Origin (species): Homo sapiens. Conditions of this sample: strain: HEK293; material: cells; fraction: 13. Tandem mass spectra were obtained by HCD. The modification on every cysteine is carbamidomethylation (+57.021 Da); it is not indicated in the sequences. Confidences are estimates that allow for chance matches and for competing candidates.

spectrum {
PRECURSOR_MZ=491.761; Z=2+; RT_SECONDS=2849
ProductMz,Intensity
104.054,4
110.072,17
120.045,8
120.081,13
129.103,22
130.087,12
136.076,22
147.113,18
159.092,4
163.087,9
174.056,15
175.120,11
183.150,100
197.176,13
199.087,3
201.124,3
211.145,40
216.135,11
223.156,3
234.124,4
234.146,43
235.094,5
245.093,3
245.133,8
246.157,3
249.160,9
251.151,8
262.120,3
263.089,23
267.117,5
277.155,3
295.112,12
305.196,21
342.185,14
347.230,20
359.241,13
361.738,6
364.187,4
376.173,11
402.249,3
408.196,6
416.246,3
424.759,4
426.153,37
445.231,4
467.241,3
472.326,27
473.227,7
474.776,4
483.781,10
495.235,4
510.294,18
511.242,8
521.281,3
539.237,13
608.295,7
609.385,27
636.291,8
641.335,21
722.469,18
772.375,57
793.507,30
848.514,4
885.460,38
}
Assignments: 147.113 (y1+ +K), 234.146 (y2+ +S), 347.230 (y3+ +I), 510.294 (y4+ +Y), 641.335 (y5+ +M), 772.375 (y6+ +M), 885.460 (y7+ +L), 211.145 (b2+ +PL), 342.185 (b3+ +M), 473.227 (b4+ +M), 636.291 (b5+ +Y), 129.103 (y1-H2O+), 130.087 (y1-NH3+), 216.135 (y2-H2O+), 183.150 (a2+), 445.231 (a4+), 608.295 (a5+), 201.124 (internal IS), 235.094 (internal MM-CO), 245.133 (internal LM), 249.160 (internal YI-CO), 263.089 (internal MM), 267.117 (internal MY-CO), 277.155 (internal YI), 295.112 (internal MY), 364.187 (internal YIS), 376.173 (internal LMM), 408.196 (internal MYI), 426.153 (internal MMY), 539.237 (internal LMMY), 104.054 (imm. M), 136.076 (imm. Y)
Candidate: PLMMYISK
Assignment confidence: 99%
Mods: none
Monoisotopic mass: 981.5027 Da
Intensity explained: 66%
Bond coverage: 7 of 7
Observed mass: 981.507 Da
Order not shown by the fragments: none